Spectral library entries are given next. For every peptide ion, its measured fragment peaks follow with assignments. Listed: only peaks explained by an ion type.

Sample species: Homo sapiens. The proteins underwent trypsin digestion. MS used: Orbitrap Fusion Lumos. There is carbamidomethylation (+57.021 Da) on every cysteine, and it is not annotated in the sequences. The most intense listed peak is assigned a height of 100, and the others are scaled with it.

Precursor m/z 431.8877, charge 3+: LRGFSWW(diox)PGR
159.092 20 immonium W
165.100 18 y3++
175.119 20 y1
232.140 13 y2
253.165 4 b2-NH3
312.167 8 y3-NH3
329.193 100 y3
446.287 6 a4
474.282 7 b4
530.236 15 y4-NH3
533.320 8 a5
543.303 6 b5-H2O
547.262 12 y4
561.315 25 b5
719.398 9 a6
733.341 4 y5
747.395 10 b6
937.464 6 a7
965.463 5 b7
Confidence in the match: 90%